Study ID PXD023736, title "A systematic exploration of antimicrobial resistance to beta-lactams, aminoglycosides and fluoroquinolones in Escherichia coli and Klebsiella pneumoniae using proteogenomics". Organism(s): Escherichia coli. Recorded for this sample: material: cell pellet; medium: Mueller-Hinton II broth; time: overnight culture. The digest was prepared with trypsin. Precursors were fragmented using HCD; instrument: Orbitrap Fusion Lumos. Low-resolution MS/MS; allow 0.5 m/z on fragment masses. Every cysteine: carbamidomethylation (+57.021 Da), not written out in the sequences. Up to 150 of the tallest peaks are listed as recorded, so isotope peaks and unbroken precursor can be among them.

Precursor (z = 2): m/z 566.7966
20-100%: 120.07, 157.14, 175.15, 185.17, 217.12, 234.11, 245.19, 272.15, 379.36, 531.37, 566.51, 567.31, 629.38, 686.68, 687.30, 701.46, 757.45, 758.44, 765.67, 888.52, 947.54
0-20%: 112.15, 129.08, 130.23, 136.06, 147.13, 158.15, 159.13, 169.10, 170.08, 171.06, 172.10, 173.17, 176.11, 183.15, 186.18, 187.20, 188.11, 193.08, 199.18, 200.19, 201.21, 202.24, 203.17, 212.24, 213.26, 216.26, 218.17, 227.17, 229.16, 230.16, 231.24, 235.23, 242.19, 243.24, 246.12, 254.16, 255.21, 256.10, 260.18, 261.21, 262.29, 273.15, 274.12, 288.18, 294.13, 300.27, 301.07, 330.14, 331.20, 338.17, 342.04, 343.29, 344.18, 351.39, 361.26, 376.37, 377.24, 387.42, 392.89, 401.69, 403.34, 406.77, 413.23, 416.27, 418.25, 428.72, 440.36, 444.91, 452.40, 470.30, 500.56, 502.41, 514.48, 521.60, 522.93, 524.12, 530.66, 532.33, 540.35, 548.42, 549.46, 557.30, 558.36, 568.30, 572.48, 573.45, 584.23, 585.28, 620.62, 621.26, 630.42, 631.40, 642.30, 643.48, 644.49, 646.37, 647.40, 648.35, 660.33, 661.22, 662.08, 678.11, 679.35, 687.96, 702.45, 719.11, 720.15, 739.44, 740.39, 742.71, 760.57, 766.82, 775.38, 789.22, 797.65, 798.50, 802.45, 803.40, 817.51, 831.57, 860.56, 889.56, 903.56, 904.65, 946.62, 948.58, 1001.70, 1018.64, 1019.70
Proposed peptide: MLMPEDKIR
Confidence: almost certain, 99%
Mods: none | Formula: C48H85N13O14S2 | Theoretical neutral mass: 1131.5780 Da | Mass error: +0.5 ppm | Matched intensity: 32% | Species: Escherichia coli | Order not shown by the fragments: none
Fragment ions: [(175.15, "y1"), (288.18, "y2"), (416.27, "y3"), (531.37, "y4"), (660.33, "y5"), (757.45, "y6"), (379.36, "y6++"), (888.52, "y7"), (444.91, "y7++"), (1001.70, "y8"), (245.19, "b2"), (157.14, "y1-H2O"), (739.44, "y6-H2O"), (740.39, "y6-NH3"), (227.17, "b2-H2O"), (217.12, "a2"), (532.33, "y4 13C"), (758.44, "y6 13C"), (889.56, "y7 13C")]